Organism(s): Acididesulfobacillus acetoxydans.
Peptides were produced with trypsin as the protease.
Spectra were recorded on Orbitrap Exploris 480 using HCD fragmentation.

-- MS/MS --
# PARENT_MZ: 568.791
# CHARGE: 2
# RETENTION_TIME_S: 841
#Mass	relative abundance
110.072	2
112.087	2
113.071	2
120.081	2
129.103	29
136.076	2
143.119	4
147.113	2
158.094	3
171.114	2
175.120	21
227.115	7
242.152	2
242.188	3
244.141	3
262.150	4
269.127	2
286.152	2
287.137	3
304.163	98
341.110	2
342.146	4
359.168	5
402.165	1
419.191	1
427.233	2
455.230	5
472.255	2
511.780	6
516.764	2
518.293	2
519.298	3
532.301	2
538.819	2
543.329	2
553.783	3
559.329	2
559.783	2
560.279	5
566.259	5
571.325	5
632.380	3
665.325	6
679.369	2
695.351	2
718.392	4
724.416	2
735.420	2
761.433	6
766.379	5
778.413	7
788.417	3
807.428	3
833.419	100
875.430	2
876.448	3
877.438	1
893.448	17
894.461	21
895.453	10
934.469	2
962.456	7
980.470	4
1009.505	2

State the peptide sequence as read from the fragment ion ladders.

The precursor sits at m/z 568.791 with charge 2+, so the neutral mass is 1135.567 Da.

y ions read from the C-terminal end; the starting point is water plus a proton (19.018):
y1 175.120: +156.102 = R
y2 304.163: +129.043 = E
y3 419.191: +115.028 = D
y4 566.259: +147.068 = F
y5 665.325: +99.066 = V
y6 778.413: +113.088 = L/I
y7 893.448: +115.035 = D
Gap from the last y ion to MH+: 243.13 = possibly D + K, or R + S

b-ion ladder, read starting at the N-terminus, from a single proton (1.007):
b2 244.141: +243.134 = possibly D + K, or R + S
b3 359.168: +115.027 = D
b4 472.255: +113.087 = L/I
b5 571.325: +99.070 = V
b6 718.392: +147.067 = F
b7 833.419: +115.027 = D
b8 962.456: +129.037 = E
Going from the last b ion to the whole peptide (MH+ minus water): 156.11 = R

Partial sequence: (243.134 Da)DLVFDER. Mass does not tell L from I, so L stands for either.

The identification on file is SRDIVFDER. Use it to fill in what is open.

The gap of 243.134 is SR, calculated 243.133.
Calculated mass 1135.562 Da; observed 1135.567 Da.

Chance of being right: 0.99
Assignments:
- R-NH3 immonium, 112.087
- F immonium, 120.081
- y1-NH3, 158.094
- y1, 175.120
- b2-NH3, 227.115
- b2, 244.141
- y2-H2O, 286.152
- y2-NH3, 287.137
- y2, 304.163
- b3-NH3, 342.146
- b3, 359.168
- y3-NH3, 402.165
- y3, 419.191
- b4-NH3, 455.230
- b4, 472.255
- y8-NH3²⁺, 516.764
- a5, 543.329
- parent-H2O²⁺, 559.783
- parent-NH3²⁺, 560.279
- y4, 566.259
- b5, 571.325
- y5, 665.325
- b6, 718.392
- y6, 778.413
- b7, 833.419
- y7-H2O, 875.430
- y7, 893.448
- a8, 934.469
- b8, 962.456